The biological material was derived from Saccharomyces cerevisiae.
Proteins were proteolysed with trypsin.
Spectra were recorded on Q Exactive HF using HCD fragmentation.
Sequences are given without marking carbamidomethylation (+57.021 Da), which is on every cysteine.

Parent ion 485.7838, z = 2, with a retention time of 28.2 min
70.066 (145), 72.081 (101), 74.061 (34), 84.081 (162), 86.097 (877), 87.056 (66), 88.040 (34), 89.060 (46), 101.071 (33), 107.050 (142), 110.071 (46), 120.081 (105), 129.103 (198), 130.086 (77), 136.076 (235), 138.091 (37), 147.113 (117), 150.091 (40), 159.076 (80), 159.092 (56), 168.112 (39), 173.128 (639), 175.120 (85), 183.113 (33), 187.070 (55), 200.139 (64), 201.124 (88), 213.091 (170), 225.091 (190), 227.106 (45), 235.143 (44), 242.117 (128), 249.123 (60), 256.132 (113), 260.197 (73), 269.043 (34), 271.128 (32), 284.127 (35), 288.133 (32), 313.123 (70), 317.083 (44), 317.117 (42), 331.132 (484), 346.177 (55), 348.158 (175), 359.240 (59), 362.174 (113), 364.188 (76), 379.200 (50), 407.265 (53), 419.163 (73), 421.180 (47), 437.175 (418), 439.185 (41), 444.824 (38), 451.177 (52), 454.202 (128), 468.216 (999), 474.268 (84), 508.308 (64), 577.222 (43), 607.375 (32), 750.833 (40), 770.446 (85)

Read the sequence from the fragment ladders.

Precursor m/z 485.7838 at 2+ works out to 969.553 Da neutral mass.

y ions in order from the C-terminus, measured from water plus a proton (19.018):
y1 147.113: +128.095 = K
y2 260.197: +113.084 = L/I
y3 407.265: +147.068 = F
y4 508.308: +101.043 = T
y5 607.375: +99.067 = V
y6 770.446: +163.071 = Y
Last y ion to MH+: 200.11 = a gap consistent with L/I + S, or T + V

b series from the N-terminal end, starting value H+ (1.007):
b2 201.124: +200.117 = a gap consistent with L/I + S, or T + V
b3 364.188: +163.064 = Y

Sequence with mass gaps: <gap 200.117>YVTFLK. Any L could be I.

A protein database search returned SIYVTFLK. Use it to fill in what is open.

The gap of 200.117 is SI, calculated 200.116.
Whole peptide: calculated 969.554 Da, measured 969.553.

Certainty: 99%
Annotated peaks: immonium V at 72.081 | immonium T at 74.061 | immonium K-NH3 at 84.081 | immonium L/I at 86.097 | immonium F at 120.081 | y1-H2O at 129.103 | y1-NH3 at 130.086 | immonium Y at 136.076 | y1 at 147.113 | a2 at 173.128 | b2-H2O at 183.113 | b2 at 201.124 | y2 at 260.197 | b3-H2O at 346.177 | b3 at 364.188 | y3 at 407.265 | y4 at 508.308 | y5 at 607.375 | y6 at 770.446